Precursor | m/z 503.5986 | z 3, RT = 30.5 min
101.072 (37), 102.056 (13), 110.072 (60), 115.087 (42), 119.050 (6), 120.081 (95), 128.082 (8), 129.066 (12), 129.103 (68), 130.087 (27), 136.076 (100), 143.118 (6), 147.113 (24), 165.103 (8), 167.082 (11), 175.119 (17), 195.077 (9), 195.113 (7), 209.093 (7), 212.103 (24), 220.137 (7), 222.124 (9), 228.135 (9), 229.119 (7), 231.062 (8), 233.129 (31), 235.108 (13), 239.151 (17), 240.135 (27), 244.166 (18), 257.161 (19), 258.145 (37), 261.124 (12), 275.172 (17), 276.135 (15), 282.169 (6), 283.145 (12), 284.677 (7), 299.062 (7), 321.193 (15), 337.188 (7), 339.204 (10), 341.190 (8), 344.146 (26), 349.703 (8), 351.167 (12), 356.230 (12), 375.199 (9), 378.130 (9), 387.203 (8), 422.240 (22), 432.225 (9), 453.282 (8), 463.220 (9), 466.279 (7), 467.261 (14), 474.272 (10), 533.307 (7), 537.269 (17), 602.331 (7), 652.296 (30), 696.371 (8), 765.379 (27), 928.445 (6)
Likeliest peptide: QKVQPYLDDFQK 99%
Chemical formula: C69H105N17O21; Theoretical neutral mass: 1507.7671 Da; Precursor mass error: +4.6 ppm; Share of listed intensity explained: 64%; Bond coverage: 9 of 11; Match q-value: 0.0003; Protein's organism: Equus caballus; Precursor neutral mass: 1507.774 Da; Residues whose order the peaks leave open: Q1-K2, Q4-P5
Identified fragments: 101.072 -> a1; 120.081 -> immonium F; 129.103 -> y1-H2O; 130.087 -> y1-NH3; 136.076 -> immonium Y; 147.113 -> y1; 228.135 -> VQ internal; 229.119 -> LD internal; 231.062 -> DD internal; 233.129 -> PY-CO internal; 239.151 -> b2-H2O; 240.135 -> b2-NH3; 257.161 -> b2; 258.145 -> y2-NH3; 261.124 -> PY internal; 275.172 -> y2; 276.135 -> FQ internal; 282.169 -> b5-H2O^2; 339.204 -> b3-NH3; 344.146 -> LDD internal; 356.230 -> b3; 378.130 -> DDF internal; 422.240 -> y3; 453.282 -> KVQP internal; 466.279 -> b4-H2O; 467.261 -> b4-NH3; 537.269 -> y4; 652.296 -> y5; 765.379 -> y6; 928.445 -> y7

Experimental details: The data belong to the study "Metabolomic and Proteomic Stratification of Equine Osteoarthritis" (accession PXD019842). Taxon: Equus caballus. Synovial fluid from horses with varying osteoarthritis severity was analysed by label-free proteomics, both native and after ProteoMiner depletion. The study aims to find protein markers that stratify osteoarthritis severity. Experimental condition: material: synovial fluid; extract: native (no depletion). Digestion was done with trypsin. Data acquired on Q Exactive.